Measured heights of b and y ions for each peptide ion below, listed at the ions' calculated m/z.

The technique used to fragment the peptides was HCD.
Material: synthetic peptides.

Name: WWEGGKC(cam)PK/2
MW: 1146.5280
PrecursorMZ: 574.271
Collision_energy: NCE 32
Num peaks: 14
147.113 6 y1
244.166 18 y2
323.671 4 y6 2+
373.166 19 b2
388.192 2 y7 2+
404.196 25 y3
481.232 17 y8 2+
502.208 3 b3
532.291 2 y4
589.313 7 y5
646.334 55 y6
775.377 100 y7
904.377 2 b7
961.456 31 y8

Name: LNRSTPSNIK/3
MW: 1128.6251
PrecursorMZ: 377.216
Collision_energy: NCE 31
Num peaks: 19
147.113 37 y1
192.621 4 b3 2+
228.134 7 b2
236.137 3 b4 2+
260.197 20 y2
279.666 39 y5 2+
330.190 9 y6 2+
374.240 16 y3
451.756 6 y8 2+
461.272 59 y4
471.267 24 b4
492.267 3 b9 2+
508.778 46 y9 2+
558.325 100 y5
572.315 23 b5
659.372 2 y6
746.404 2 y7
756.400 1 b7
870.443 7 b8

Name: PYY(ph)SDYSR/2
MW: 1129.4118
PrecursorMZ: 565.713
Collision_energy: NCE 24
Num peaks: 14
175.119 9 y1
261.123 30 b2
262.151 6 y2
425.214 43 y3
504.153 22 b3
517.187 44 y7 2+
540.241 7 y4
591.185 4 b4
627.273 26 y5
706.212 37 b5
869.275 5 b6
870.303 100 y6
956.307 2 b7
1033.366 75 y7

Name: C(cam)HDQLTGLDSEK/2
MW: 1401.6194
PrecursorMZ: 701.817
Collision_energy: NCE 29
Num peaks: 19
147.113 39 y1
276.155 11 y2
298.097 100 b2
363.187 43 y3
413.124 43 b3
478.214 26 y4
541.182 26 b4
621.802 81 y11 2+
648.320 43 y6
654.266 31 b5
749.368 64 y7
755.314 9 b6
812.336 7 b7
862.452 42 y8
925.420 23 b8
990.510 31 y9
1040.447 24 b9
1105.537 96 y10
1256.521 9 b11

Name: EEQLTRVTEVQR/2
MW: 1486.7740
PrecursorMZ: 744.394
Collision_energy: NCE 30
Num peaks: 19
175.119 58 y1
259.092 3 b2
303.178 7 y2
387.151 16 b3
402.246 49 y3
494.780 4 y8 2+
500.235 6 b4
531.289 8 y4
551.322 6 y9 2+
615.352 100 y10 2+
632.336 19 y5
679.873 80 y11 2+
731.405 29 y6
757.384 8 b6
856.452 6 b7
957.500 7 b8
1086.543 46 b9
1185.611 20 b10
1313.670 28 b11

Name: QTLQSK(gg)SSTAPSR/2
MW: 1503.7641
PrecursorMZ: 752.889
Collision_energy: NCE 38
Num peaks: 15
175.119 11 y1
230.114 20 b2
262.151 5 y2
343.198 16 b3
359.204 55 y3
430.241 27 y4
474.249 2 y8 2+
531.289 16 y5
618.321 37 y6
638.336 3 y11 2+
705.353 95 y7
947.490 35 y8
1034.522 100 y9
1162.581 50 y10
1275.665 33 y11

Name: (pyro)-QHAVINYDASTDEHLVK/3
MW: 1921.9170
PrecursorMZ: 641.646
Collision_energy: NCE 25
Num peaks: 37
147.113 23 y1
246.181 18 y2
249.098 55 b2
313.187 4 y5 2+
320.135 51 b3
359.265 7 y3
370.701 3 y6 2+
405.201 10 b7 2+
419.204 88 b4
421.224 19 y7 2+
462.714 21 b8 2+
464.740 33 y8 2+
496.324 12 y4
498.233 10 b9 2+
500.259 33 y9 2+
532.288 62 b5
541.749 5 b10 2+
557.772 15 y10 2+
625.367 13 y5
639.304 19 y11 2+
646.331 100 b6
696.326 45 y12 2+
740.394 35 y6
752.868 62 y13 2+
782.837 14 b14 2+
802.402 18 y14 2+
809.394 18 b7
837.920 32 y15 2+
839.379 14 b15 2+
841.441 52 y7
888.913 15 b16 2+
924.421 48 b8
928.473 79 y8
995.458 19 b9
999.511 47 y9
1114.537 29 y10
1277.601 8 y11

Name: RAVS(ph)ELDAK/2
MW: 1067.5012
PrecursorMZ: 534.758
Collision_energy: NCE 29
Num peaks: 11
147.113 29 y1
218.150 100 y2
228.146 3 b2
327.214 6 b3
333.177 12 y3
446.261 8 y4
575.304 6 y5
623.255 3 b5
742.302 2 y6
851.366 37 b7
922.403 8 b8

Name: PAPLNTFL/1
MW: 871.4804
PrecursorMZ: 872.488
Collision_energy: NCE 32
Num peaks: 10
169.097 46 b2
266.150 41 b3
279.170 19 y2
379.234 33 b4
493.277 24 b5
494.261 8 y4
594.325 22 b6
704.398 100 y6
741.393 8 b7
775.435 13 y7

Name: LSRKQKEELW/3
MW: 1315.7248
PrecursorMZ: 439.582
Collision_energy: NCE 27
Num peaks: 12
205.097 25 y1
318.181 1 y2
371.240 3 b6 2+
435.761 2 b7 2+
485.319 2 b4
500.283 23 b8 2+
556.825 100 b9 2+
558.812 1 y8 2+
602.328 20 y9 2+
613.378 2 b5
741.473 1 b6
999.558 2 b8